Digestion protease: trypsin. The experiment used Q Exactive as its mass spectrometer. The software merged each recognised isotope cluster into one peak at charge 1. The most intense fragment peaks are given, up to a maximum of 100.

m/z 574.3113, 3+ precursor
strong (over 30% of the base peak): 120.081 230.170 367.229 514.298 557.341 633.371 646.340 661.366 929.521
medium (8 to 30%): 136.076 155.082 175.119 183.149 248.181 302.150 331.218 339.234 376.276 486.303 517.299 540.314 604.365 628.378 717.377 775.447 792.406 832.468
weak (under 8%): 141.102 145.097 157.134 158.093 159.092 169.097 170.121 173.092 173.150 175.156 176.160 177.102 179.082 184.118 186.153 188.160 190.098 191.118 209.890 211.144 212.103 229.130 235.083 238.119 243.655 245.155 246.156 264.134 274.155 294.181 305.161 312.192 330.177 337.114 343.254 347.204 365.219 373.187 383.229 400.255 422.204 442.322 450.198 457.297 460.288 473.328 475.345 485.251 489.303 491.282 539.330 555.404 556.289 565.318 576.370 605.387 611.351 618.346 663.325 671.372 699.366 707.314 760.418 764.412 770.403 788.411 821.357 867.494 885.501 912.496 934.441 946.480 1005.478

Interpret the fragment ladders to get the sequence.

The precursor ion (m/z 574.3113, charge 3+) has a neutral mass of 1719.912 Da.

y series, read from the C-terminus, starting from water plus a proton (19.018):
y1 175.119: +156.101 = R
y2 246.156: +71.037 = A
y3 347.204: +101.048 = T
y4 460.288: +113.084 = L/I
y5 557.341: +97.053 = P
y6 628.378: +71.037 = A
y7 775.447: +147.069 = F
y8 832.468: +57.021 = G
y9 929.521: +97.053 = P
Going from the last y ion to the whole peptide (MH+): 791.40 = residues not identified by this step

b fragments, read from the N-terminus, starting with one proton (1.007):
b1 367.229: +366.222 = H with the terminal +229.16
b2 514.298: +147.069 = F
b3 661.366: +147.068 = F
b4 792.406: +131.040 = M
b6 946.480: +154.074 = a gap that could be G + P

Peptide: [+229.1629]-HFFMPGFAPLTAR | calculated mass: 1719.912 Da. Telling L from I takes more than these masses.

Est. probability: 0.99
Assignments: immonium F = 120.081, b2 = 514.298, b1 = 367.229, b3 = 661.366, y5 = 557.341, whole tag = 230.170, a3 = 633.371, y9 = 929.521, y1 = 175.119, int. PG = 155.082, y8 = 832.468, int. PGF = 302.150, b4 = 792.406, y6 = 628.378, a2 = 486.303, y7 = 775.447, a1 = 339.234, int. PL-CO = 183.149, y5-NH3 = 540.314, y3 = 347.204, a4 = 764.412, int. PLT = 312.192, int. PL = 211.144, y4 = 460.288, y1-NH3 = 158.093, int. PGFA = 373.187, y3-NH3 = 330.177, int. PLT-H2O = 294.181, int. APLT = 383.229, b6 = 946.480, y2 = 246.156, int. TA = 173.092, int. AP = 169.097, int. AP-CO = 141.102, y2-NH3 = 229.130, int. TA-CO = 145.097, y6-NH3 = 611.351, y5-H2O = 539.330, b1 2+ = 184.118, y9-NH3 = 912.496